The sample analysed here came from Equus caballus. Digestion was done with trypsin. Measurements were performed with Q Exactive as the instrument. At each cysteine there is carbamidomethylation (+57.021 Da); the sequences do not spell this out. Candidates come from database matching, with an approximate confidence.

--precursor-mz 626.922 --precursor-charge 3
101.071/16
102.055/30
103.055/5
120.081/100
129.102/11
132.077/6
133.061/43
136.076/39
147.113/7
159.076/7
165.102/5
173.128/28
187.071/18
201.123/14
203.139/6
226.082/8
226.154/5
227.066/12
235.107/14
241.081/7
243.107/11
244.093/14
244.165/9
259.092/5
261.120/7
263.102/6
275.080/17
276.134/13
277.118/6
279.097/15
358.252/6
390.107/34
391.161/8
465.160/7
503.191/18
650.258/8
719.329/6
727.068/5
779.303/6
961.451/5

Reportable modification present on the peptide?
No, nothing to report.

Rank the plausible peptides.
{"NCDLFEEVGEYDFQN": "very high, 99%"}

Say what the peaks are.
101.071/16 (Q immonium)
102.055/30 (E immonium)
103.055/5 (unassigned)
120.081/100 (F immonium)
129.102/11 (unassigned)
132.077/6 (unassigned)
133.061/43 (y1)
136.076/39 (Y immonium)
147.113/7 (unassigned)
159.076/7 (internal GE-CO)
165.102/5 (unassigned)
173.128/28 (unassigned)
187.071/18 (internal GE)
201.123/14 (unassigned)
203.139/6 (unassigned)
226.082/8 (unassigned)
226.154/5 (unassigned)
227.066/12 (unassigned)
235.107/14 (internal DF-CO)
241.081/7 (internal EE-H2O)
243.107/11 (y2-H2O)
244.093/14 (y2-NH3)
244.165/9 (unassigned)
259.092/5 (internal EE)
261.120/7 (y2)
263.102/6 (internal DF)
275.080/17 (b2)
276.134/13 (internal FQ)
277.118/6 (internal FE)
279.097/15 (internal YD)
358.252/6 (unassigned)
390.107/34 (b3)
391.161/8 (y3-NH3)
465.160/7 (internal GEYD)
503.191/18 (b4)
650.258/8 (b5)
719.329/6 (unassigned)
727.068/5 (unassigned)
779.303/6 (b6)
961.451/5 (unassigned)

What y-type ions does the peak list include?
y1 and y2.

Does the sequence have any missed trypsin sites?
No missed sites.

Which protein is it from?
Albumin (ALB, P35747), residues 414 to 428.

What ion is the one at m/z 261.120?
m/z 261.120 is y2: the last 2 residues (QN), charge 1+.